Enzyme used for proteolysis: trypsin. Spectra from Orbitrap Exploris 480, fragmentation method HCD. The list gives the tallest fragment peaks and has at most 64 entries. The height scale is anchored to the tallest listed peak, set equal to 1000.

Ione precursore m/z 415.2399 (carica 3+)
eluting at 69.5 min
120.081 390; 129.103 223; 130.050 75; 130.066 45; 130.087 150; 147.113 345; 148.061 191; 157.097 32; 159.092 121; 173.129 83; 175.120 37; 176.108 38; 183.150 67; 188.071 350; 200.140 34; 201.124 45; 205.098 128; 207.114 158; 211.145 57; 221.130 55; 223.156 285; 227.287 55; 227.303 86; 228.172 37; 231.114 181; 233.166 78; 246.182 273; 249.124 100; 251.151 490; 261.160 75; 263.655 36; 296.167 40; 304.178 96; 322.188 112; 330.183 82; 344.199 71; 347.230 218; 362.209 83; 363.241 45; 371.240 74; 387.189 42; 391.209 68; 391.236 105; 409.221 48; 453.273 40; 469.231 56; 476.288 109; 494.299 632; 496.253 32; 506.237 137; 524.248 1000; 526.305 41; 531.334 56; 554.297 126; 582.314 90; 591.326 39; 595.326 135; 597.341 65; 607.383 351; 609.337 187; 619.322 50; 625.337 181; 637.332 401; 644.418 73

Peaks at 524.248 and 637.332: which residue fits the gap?
For a gap of 113.084, the match is leucine or isoleucine (L/I), with residue mass 113.084.

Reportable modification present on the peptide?
No, nothing to report.

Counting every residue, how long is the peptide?
Residue count: 11.

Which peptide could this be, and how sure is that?
1) HLASDIIFTVK (0.99)

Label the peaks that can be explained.
147.11 y(1); 246.18 y(2); 347.23 y(3); 494.30 y(4); 607.38 y(5); 251.15 b(2); 322.19 b(3); 409.22 b(4); 524.25 b(5); 637.33 b(6); 129.10 y(1)-H2O; 130.09 y(1)-NH3; 228.17 y(2)-H2O; 476.29 y(4)-H2O; 304.18 b(3)-H2O; 391.21 b(4)-H2O; 506.24 b(5)-H2O; 619.32 b(6)-H2O; 223.16 a(2); 496.25 a(5); 609.34 a(6); 173.13 internal TV-CO; 201.12 internal TV; 221.13 internal FT-CO; 231.11 internal FT-H2O; 233.17 internal IF-CO; 249.12 internal FT; 261.16 internal IF; 344.20 internal IFT-H2O; 362.21 internal IFT; 387.19 internal LASD; 120.08 F immonium

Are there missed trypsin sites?
Missed sites: 0.

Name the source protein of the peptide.
Phospholipase D alpha 1 (PLDALPHA1, Q38882), residues 86 to 96; the same sequence is also encoded elsewhere (other genes: 1).

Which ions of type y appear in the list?
y1, y2, y3, y4 and y5.